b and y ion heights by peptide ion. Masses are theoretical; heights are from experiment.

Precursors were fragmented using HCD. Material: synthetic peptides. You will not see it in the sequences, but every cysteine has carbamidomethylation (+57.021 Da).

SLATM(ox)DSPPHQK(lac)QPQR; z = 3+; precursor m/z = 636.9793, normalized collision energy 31
175.119  27 <y1>
201.123  67 <b2>
272.160  12 <b3>
303.178  6 <y2>
373.208  2 <b4>
400.230  29 <y3>
497.265  11 <y7(2+)>
520.244  2 <b5>
527.237  2 <b10(2+)>
528.289  14 <y4>
545.791  12 <y8(2+)>
594.318  92 <y9(2+)>
635.271  1 <b6>
637.834  100 <y10(2+)>
695.347  21 <y11(2+)>
728.405  14 <y5>
768.865  42 <y12(2+)>
819.389  20 <y13(2+)>
854.907  25 <y14(2+)>
856.464  12 <y6>
993.522  4 <y7>
1090.575  16 <y8>
1187.628  14 <y9>
1274.660  1 <y10>

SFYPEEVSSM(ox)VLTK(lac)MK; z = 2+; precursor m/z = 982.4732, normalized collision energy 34
147.113  23 <y1>
235.108  95 <b2>
278.153  34 <y2>
398.171  11 <b3>
478.269  60 <y3>
495.224  4 <b4>
579.317  84 <y4>
692.401  49 <y5>
783.891  30 <y13(2+)>
791.470  22 <y6>
852.377  4 <b7>
865.423  11 <y14(2+)>
938.505  16 <y7>
1025.537  35 <y8>
1112.569  100 <y9>
1211.637  37 <y10>
1340.680  35 <y11>
1469.723  17 <y12>
1566.775  40 <y13>

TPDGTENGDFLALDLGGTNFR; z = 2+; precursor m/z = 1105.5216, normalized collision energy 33
175.119  15 <y1>
199.108  14 <b2>
314.135  17 <b3>
322.187  6 <y2>
371.156  20 <b4>
436.230  6 <y3>
472.204  12 <b5>
537.278  6 <y4>
594.299  11 <y5>
601.246  5 <b6>
651.321  38 <y6>
764.405  100 <y7>
879.432  43 <y8>
992.516  36 <y9>
1063.553  64 <y10>
1176.637  30 <y11>
1323.706  35 <y12>
1438.733  14 <y13>
1495.754  41 <y14>

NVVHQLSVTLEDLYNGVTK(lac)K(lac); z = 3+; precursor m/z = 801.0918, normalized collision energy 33
110.071  66 <y1(2+)>
214.119  100 <b2>
313.187  18 <b3>
450.246  26 <b4>
578.305  47 <b5>
610.835  9 <b11(2+)>
668.349  15 <b12(2+)>
691.389  50 <b6>
778.421  34 <b7>
877.489  22 <b8>
912.485  67 <y15(2+)>
978.537  21 <b9>
1066.578  11 <y8>
1220.663  36 <b11>
1335.690  23 <b12>

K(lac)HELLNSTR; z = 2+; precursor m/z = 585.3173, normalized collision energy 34
175.119  16 <y1>
276.167  4 <y2>
338.182  87 <b2>
363.199  3 <y3>
467.225  22 <b3>
477.242  14 <y4>
485.259  58 <y8(2+)>
580.309  6 <b4>
590.326  23 <y5>
693.393  4 <b5>
703.410  40 <y6>
832.452  100 <y7>
969.511  15 <y8>

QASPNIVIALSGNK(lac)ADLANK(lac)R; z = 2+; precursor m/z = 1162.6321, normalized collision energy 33
175.119  35 <y1>
200.103  16 <b2>
287.135  6 <b3>
375.235  7 <y2>
489.278  11 <y3>
498.231  5 <b5>
560.315  18 <y4>
611.315  9 <b6>
673.399  85 <y5>
710.383  9 <b7>
788.426  16 <y6>
859.463  23 <y7>
1059.579  15 <y8>
1173.622  12 <y9>
1230.644  53 <y10>
1317.676  100 <y11>
1430.760  58 <y12>
1501.797  98 <y13>
1614.881  77 <y14>
1713.949  56 <y15>
1827.033  9 <y16>
1941.076  6 <y17>

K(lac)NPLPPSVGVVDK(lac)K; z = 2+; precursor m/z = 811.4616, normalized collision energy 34
147.113  6 <y1>
315.166  46 <b2>
347.229  12 <y2>
412.219  20 <b3>
462.256  3 <y3>
500.787  3 <y9(2+)>
525.303  6 <b4>
549.314  37 <y10(2+)>
561.324  5 <y4>
660.393  1 <y5>
717.414  9 <y6>
1000.567  15 <y9>
1097.620  100 <y10>
1210.704  2 <y11>
1307.757  13 <y12>

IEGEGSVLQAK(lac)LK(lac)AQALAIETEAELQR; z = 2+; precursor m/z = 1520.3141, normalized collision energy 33
175.119  31 <y1>
243.134  14 <b2>
300.155  8 <b3>
303.178  19 <y2>
416.262  22 <y3>
545.304  16 <y4>
616.341  46 <y5>
672.320  21 <b7>
745.384  13 <y6>
846.432  37 <y7>
913.463  10 <b9>
975.474  96 <y8>
984.500  17 <b10>
1088.558  56 <y9>
1159.595  100 <y10>
1184.616  13 <b11>
1272.679  56 <y11>
1343.717  54 <y12>
1471.775  58 <y13>
1542.812  97 <y14>
1742.928  64 <y15>
1856.012  37 <y16>

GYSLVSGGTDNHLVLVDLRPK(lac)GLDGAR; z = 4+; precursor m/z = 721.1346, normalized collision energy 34
175.119  6 <y1>
221.092  16 <b2>
246.156  1 <y2>
303.178  24 <y3>
308.124  21 <b3>
418.204  1 <y4>
421.208  4 <b4>
443.243  2 <y8(2+)>
520.277  2 <b5>
521.294  1 <y9(2+)>
577.836  100 <y10(2+)>
588.310  1 <y6>
607.309  1 <b6>
611.023  1 <y16(3+)>
635.349  4 <y11(2+)>
649.037  2 <y17(3+)>
684.883  4 <y12(2+)>
687.380  2 <y18(3+)>
721.062  2 <y19(3+)>
721.352  1 <b8>
740.069  4 <y20(3+)>
741.425  14 <y13(2+)>
759.077  12 <y21(3+)>
788.087  43 <y22(3+)>
788.426  58 <y7>
790.960  24 <y14(2+)>
821.110  16 <y23(3+)>
822.111  9 <b23(3+)>
847.502  19 <y15(2+)>
858.805  2 <y24(3+)>
885.479  8 <y8>
887.815  2 <y25(3+)>
916.031  10 <y16(2+)>
973.053  6 <y17(2+)>
1030.566  5 <y18(2+)>
1081.090  3 <y19(2+)>
1109.601  2 <y20(2+)>
1138.111  4 <y21(2+)>
1154.664  3 <y10>
1181.627  10 <y22(2+)>
1231.161  1 <y23(2+)>
1232.663  1 <b23(2+)>

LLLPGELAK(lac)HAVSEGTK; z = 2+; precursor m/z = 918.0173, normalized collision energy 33
147.113  12 <y1>
227.175  81 <b2>
248.160  4 <y2>
305.182  12 <y3>
340.259  8 <b3>
434.225  4 <y4>
521.257  22 <y5>
620.325  11 <y6>
691.362  15 <y7>
699.865  8 <y13(2+)>
748.391  100 <y14(2+)>
804.933  20 <y15(2+)>
828.421  26 <y8>
1028.537  12 <y9>
1099.574  20 <y10>
1212.658  10 <y11>
1314.778  4 <b12>
1398.722  14 <y13>
1495.775  58 <y14>
1608.859  4 <y15>

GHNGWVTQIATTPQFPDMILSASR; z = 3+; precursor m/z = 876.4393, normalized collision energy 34
155.069  8 <b3(2+)>
175.119  14 <y1>
195.088  11 <b2>
262.151  3 <y2>
309.131  2 <b3>
326.154  2 <b6(2+)>
333.188  3 <y3>
366.152  4 <b4>
376.677  2 <b7(2+)>
420.220  11 <y4>
440.707  5 <b8(2+)>
495.258  5 <y9(2+)>
497.249  3 <b9(2+)>
533.304  17 <y5>
552.231  6 <b5>
568.792  4 <y10(2+)>
646.388  6 <y6>
651.300  20 <b6>
681.348  7 <y12(2+)>
682.341  3 <b13(2+)>
752.347  7 <b7>
777.429  26 <y7>
880.406  25 <b8>
892.456  11 <y8>
989.508  100 <y9>
993.490  16 <b9>
1064.527  11 <b10>
1136.577  41 <y10>
1165.575  5 <b11>
1264.635  7 <y11>
1266.623  10 <b12>
1361.688  76 <y12>
1363.675  25 <b13>
1462.736  5 <y13>
1563.784  5 <y14>
1634.821  3 <y15>